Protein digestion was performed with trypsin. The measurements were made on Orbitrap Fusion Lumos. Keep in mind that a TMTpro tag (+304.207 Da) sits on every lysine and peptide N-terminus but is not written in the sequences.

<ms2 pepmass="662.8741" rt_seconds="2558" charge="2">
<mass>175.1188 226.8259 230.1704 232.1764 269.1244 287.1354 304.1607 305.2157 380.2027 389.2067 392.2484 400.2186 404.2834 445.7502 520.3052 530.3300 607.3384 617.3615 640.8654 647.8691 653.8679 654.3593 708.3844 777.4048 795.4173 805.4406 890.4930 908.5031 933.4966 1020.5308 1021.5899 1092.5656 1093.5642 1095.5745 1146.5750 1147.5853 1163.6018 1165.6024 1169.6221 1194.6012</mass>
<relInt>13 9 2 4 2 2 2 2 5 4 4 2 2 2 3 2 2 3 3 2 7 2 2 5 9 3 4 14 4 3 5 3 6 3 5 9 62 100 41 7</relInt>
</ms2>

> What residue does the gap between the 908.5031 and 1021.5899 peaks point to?
For a gap of 113.0868, the match is leucine or isoleucine (L/I), with residue mass 113.0841.

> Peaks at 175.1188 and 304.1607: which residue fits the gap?
Difference 129.0419, in line with glutamate (E) (residue mass 129.0426).

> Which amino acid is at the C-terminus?
That is arginine (R).

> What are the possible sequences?
SQSTSLIER [confident, 99%]

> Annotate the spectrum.
175.1188 = y1 | 304.1607 = y2 | 530.3300 = y4 | 617.3615 = y5 | 805.4406 = y7 | 933.4966 = y8 | 392.2484 = b1 | 520.3052 = b2 | 607.3384 = b3 | 708.3844 = b4 | 795.4173 = b5 | 908.5031 = b6 | 1021.5899 = b7 | 287.1354 = y2-17 | 400.2186 = y3-17 | 777.4048 = b5-18 | 890.4930 = b6-18 | 653.8679 = parent-18(2+) | 654.3593 = parent-17(2+) | 305.2157 = intact tag